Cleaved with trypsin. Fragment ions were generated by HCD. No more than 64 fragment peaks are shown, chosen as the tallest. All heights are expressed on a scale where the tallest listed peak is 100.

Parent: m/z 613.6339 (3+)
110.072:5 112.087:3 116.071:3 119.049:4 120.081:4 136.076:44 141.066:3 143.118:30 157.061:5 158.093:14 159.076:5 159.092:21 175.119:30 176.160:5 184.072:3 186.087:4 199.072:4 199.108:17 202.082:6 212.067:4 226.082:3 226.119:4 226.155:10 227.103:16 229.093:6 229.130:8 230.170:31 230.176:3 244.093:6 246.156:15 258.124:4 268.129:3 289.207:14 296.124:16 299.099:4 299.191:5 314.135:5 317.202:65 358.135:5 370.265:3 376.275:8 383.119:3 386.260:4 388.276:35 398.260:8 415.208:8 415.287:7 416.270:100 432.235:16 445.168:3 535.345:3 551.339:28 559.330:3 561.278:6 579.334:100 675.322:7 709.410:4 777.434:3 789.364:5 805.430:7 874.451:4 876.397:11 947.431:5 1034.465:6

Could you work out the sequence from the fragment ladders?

Converting the precursor at m/z 613.6339 (3+) to neutral mass gives 1837.880 Da.

Reading from the C-terminal end, the y series starts at water plus a proton (19.018):
y1 175.119: +156.101 = R
y2 246.156: +71.037 = A
y3 432.235: +186.079 = W
y4 561.278: +129.043 = E
y5 675.322: +114.044 = N
y6 789.364: +114.042 = N
y7 876.397: +87.033 = S
y8 947.431: +71.034 = A
y9 1034.465: +87.034 = S
What remains between the final y ion and the whole peptide (MH+)? 804.42 = an unassigned stretch

b ladder as read from the N-terminus, with a proton (1.007) as the base:
b1 317.202: +316.195 = S with the terminal +229.16
b2 416.270: +99.068 = V
b3 579.334: +163.064 = Y
b5 805.430: +226.096 = a mass that would fit E + P

That gives (+229.16)-SVY{226.096}SASNNEWAR; these steps do not settle the rest.

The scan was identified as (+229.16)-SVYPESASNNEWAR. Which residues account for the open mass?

- PE: calculated 226.095, observed 226.096
The peptide's calculated mass is 1837.880 Da.

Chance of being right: 0.99
Peak identities: 112.087 R-NH3 immonium; 136.076 Y immonium; 141.066 internal SA-H2O; 158.093 y1-NH3; 159.076 internal SA; 159.092 W immonium; 175.119 y1; 184.072 internal SN-H2O; 199.108 internal PE-CO; 202.082 internal SN; 226.082 internal NE-H2O; 227.103 internal PE; 229.093 internal NN; 229.130 y2-NH3; 230.170 whole tag; 244.093 internal NE; 246.156 y2; 258.124 internal WA; 289.207 a1; 296.124 internal PES-H2O; 314.135 internal PES; 317.202 b1; 358.135 internal NNE; 388.276 a2; 398.260 b2-H2O; 415.208 y3-NH3; 416.270 b2; 432.235 y3; 445.168 internal SNNE; 551.339 a3; 561.278 y4; 579.334 b3; 675.322 y5; 777.434 a5; 789.364 y6; 805.430 b5; 874.451 b6-H2O; 876.397 y7; 947.431 y8; 1034.465 y9